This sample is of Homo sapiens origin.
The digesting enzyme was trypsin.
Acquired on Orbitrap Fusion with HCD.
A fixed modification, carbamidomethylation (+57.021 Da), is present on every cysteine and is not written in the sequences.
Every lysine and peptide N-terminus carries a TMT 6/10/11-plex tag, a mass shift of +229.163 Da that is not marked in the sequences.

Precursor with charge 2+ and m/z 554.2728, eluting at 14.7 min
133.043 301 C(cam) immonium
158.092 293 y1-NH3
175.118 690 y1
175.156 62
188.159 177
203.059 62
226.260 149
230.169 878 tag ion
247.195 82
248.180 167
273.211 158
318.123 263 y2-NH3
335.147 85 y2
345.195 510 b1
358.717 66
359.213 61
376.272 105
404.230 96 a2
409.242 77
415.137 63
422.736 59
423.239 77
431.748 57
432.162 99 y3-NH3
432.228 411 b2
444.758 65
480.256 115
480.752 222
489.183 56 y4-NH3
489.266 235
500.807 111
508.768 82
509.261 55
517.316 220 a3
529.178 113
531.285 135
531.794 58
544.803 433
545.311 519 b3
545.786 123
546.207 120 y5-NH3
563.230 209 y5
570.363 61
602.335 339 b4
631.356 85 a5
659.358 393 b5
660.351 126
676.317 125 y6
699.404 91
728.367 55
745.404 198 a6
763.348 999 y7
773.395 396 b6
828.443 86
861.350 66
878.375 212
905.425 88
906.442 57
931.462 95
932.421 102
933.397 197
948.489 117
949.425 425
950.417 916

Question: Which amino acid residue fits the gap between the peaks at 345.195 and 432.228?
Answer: The difference is 87.033, which corresponds to serine (S), residue mass 87.032.

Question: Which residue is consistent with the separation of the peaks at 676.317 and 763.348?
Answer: The gap comes to 87.031. The residue that fits is serine (S), residue mass 87.032.

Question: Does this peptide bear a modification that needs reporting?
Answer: The answer is no.

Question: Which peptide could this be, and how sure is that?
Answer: DSLGGNCR
Conf.: very strong, 99%

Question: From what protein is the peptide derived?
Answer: Kinesin-like protein KIF18B (KIF18B, Q86Y91), residues 314 to 321 (other genes whose proteins hold it: 3).

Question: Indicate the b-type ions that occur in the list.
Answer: b1, b2, b3, b4, b5 and b6.

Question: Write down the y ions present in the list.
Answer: y1, y2, y5, y6 and y7.